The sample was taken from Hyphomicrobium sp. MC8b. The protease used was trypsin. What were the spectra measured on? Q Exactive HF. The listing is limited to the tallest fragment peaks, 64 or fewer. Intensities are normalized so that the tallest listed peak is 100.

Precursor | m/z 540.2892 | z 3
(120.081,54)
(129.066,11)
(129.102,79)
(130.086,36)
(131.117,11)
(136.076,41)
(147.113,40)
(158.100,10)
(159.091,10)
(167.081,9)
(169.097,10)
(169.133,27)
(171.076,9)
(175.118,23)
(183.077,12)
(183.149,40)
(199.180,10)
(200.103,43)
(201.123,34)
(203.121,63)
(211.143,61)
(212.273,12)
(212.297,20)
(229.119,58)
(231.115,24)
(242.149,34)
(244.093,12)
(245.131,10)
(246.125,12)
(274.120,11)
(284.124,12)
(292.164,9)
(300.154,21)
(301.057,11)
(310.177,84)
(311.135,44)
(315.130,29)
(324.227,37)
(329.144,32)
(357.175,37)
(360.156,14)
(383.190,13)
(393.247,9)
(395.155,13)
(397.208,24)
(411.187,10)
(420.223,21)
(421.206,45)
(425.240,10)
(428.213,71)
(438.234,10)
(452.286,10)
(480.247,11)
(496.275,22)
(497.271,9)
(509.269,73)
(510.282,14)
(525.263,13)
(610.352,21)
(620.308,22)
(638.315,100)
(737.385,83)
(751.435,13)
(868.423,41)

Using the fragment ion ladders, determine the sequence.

Since the precursor at m/z 540.2892 has charge 3+, its neutral mass is 1617.846 Da.

y series, read from the C-terminus, beginning at water plus a proton (19.018):
y1 147.113: +128.095 = K
y2 310.177: +163.064 = Y
y3 438.234: +128.057 = Q
y4 509.269: +71.035 = A
y5 638.315: +129.046 = E
y6 737.385: +99.070 = V
y7 868.423: +131.038 = M
What is left from the last y ion to MH+: 750.43 = a stretch that the mass alone does not identify

Start at 1.007 (a proton) and follow the b series from the N-terminus:
b2 242.149: +241.142 = a gap that fits L/I + Q (order open)
b3 357.175: +115.026 = D
b4 428.213: +71.038 = A
b5 525.263: +97.050 = P
b7 751.435: +226.172 = maybe L/I + L/I

The steps fix {241.142}DAP{226.172}MVEAQYK, where a mass stands for residues that they leave open.

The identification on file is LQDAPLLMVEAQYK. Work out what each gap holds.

- LQ: calculated 241.143, observed 241.142
- LL: calculated 226.168, observed 226.172
Its calculated mass is 1617.844 Da, and the precursor gives 1617.846.

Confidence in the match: 0.99
Peaks accounted for: y1-H2O = 129.10 | y1-NH3 = 130.09 | imm(Y) = 136.08 | y1 = 147.11 | int AP = 169.10 | int PL-CO = 183.15 | int AQ = 200.10 | int VE-CO = 201.12 | int MV-CO = 203.12 | int PL = 211.14 | int VE = 229.12 | int MV = 231.12 | b2 = 242.15 | int QD = 244.09 | int LM = 245.13 | int DAP = 284.12 | y2-H2O = 292.16 | int VEA = 300.15 | y2 = 310.18 | int EAQ-H2O = 311.14 | int QDA = 315.13 | int PLL = 324.23 | int EAQ = 329.14 | b3 = 357.18 | int MVE = 360.16 | int DAPL = 397.21 | b4-NH3 = 411.19 | y3-H2O = 420.22 | y3-NH3 = 421.21 | b4 = 428.21 | y3 = 438.23 | a5 = 497.27 | y4 = 509.27 | b5 = 525.26 | y5-H2O = 620.31 | y5 = 638.32 | y6 = 737.39 | b7 = 751.44 | y7 = 868.42